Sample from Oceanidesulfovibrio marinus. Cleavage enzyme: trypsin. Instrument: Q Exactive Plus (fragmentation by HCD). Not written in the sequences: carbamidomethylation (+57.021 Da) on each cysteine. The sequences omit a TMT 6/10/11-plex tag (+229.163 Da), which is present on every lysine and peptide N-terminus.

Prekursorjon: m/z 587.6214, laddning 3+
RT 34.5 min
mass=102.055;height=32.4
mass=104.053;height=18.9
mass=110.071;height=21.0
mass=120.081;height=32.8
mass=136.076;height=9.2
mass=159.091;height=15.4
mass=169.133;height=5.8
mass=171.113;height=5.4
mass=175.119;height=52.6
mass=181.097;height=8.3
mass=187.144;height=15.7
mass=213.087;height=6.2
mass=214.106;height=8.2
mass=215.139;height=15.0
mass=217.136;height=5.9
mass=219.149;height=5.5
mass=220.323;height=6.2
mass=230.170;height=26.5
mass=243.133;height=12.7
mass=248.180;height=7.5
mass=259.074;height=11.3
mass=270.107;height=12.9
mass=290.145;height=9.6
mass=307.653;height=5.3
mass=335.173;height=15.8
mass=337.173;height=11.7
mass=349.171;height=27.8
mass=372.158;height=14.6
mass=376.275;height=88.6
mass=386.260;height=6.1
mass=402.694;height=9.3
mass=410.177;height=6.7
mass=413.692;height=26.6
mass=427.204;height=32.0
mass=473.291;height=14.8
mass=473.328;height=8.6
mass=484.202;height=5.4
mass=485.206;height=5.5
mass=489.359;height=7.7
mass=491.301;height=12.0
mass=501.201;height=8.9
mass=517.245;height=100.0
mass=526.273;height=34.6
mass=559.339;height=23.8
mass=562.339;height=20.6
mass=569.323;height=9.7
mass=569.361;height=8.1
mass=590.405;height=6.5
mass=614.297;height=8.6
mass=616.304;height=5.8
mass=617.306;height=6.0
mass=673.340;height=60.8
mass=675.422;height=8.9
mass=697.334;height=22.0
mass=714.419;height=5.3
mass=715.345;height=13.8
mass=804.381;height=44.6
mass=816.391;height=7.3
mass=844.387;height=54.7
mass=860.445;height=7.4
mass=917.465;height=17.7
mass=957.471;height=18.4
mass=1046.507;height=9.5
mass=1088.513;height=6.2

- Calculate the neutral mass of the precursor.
  The neutral mass is 1759.842 Da, from (m/z − 1.00728) × 3.

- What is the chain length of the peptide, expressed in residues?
  13 amino acid residues.

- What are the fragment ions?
  102.055 (imm E), 104.053 (imm M), 110.071 (imm H), 120.081 (imm F), 175.119 (y1), 213.087 (int(DP)), 214.106 (y3++), 215.139 (int(EL-CO)), 230.170 (tag ion), 243.133 (int(EL)), 270.107 (int(GDP)), 290.145 (y2), 337.173 (y5++), 402.694 (y6++), 410.177 (y3-NH3), 427.204 (y3), 517.245 (b3), 526.273 (y4), 614.297 (b4), 673.340 (y5), 697.334 (b5-H2O), 715.345 (b5), 804.381 (y6), 816.391 (a6), 844.387 (b6), 917.465 (y7), 957.471 (b7), 1046.507 (y8), 1088.513 (b8)

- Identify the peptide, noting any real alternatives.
  DGDPTELMFVHDR (0.99)

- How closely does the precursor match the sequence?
  Calculation gives m/z 587.6207, hence an error of +1.2 ppm.

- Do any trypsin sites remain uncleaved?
  Zero missed sites.

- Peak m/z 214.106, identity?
  What appears at m/z 214.106 is y3++, namely the last 3 residues (HDR), charge 2+.